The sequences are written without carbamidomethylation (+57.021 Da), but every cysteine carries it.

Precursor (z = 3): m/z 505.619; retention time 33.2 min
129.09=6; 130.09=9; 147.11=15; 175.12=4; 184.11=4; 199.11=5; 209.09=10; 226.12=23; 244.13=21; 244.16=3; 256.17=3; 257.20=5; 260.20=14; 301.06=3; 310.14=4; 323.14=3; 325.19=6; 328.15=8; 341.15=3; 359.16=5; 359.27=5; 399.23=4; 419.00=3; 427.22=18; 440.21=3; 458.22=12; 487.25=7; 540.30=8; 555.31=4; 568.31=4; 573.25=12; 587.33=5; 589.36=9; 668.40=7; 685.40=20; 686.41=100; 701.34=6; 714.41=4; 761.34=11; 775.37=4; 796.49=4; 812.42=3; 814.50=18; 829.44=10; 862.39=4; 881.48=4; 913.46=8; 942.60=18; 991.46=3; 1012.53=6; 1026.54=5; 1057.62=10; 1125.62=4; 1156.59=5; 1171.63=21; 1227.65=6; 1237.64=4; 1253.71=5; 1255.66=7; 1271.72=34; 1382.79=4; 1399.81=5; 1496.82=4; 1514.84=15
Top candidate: DKVDDKKPTEVLK (0.99)
Modified residues: none; Explained intensity: 74%; From protein: Uncharacterized protein (g.30520, A0A1B6EWJ2)
Peak identities:
129.09=6 unknown; 130.09=9 y1-NH3; 147.11=15 y1; 175.12=4 unknown; 184.11=4 unknown; 199.11=5 int. PT; 209.09=10 unknown; 226.12=23 b2-H2O; 244.13=21 b2; 244.16=3 unknown; 256.17=3 unknown; 257.20=5 int. KK; 260.20=14 y2; 301.06=3 unknown; 310.14=4 int. PTE-H2O; 323.14=3 unknown; 325.19=6 b3-H2O; 328.15=8 int. PTE; 341.15=3 unknown; 359.16=5 int. DDK; 359.27=5 y3; 399.23=4 unknown; 419.00=3 unknown; 427.22=18 int. PTEV; 440.21=3 b4-H2O; 458.22=12 b4; 487.25=7 int. DDKK; 540.30=8 int. PTEVL; 555.31=4 unknown; 568.31=4 unknown; 573.25=12 b5; 587.33=5 unknown; 589.36=9 y5; 668.40=7 y6-H2O; 685.40=20 unknown; 686.41=100 y6; 701.34=6 b6; 714.41=4 unknown; 761.34=11 unknown; 775.37=4 unknown; 796.49=4 y7-H2O; 812.42=3 b7-NH3; 814.50=18 y7; 829.44=10 b7; 862.39=4 unknown; 881.48=4 unknown; 913.46=8 unknown; 942.60=18 y8; 991.46=3 unknown; 1012.53=6 unknown; 1026.54=5 unknown; 1057.62=10 y9; 1125.62=4 unknown; 1156.59=5 b10; 1171.63=21 unknown; 1227.65=6 a11; 1237.64=4 b11-H2O; 1253.71=5 y11-H2O; 1255.66=7 b11; 1271.72=34 y11; 1382.79=4 y12-NH3; 1399.81=5 y12; 1496.82=4 unknown; 1514.84=15 p

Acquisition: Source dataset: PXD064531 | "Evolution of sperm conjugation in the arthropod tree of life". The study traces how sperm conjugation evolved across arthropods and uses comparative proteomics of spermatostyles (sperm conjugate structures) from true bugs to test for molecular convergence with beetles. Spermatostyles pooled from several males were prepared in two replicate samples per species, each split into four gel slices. Sample details: organism: Cuerna striata; material: spermatostyles (pooled from several males); extract: SDS-PAGE gel slice, in-gel tryptic digest; fraction: gel slice 4. The protease used was trypsin. Spectrometer: Orbitrap Fusion Lumos.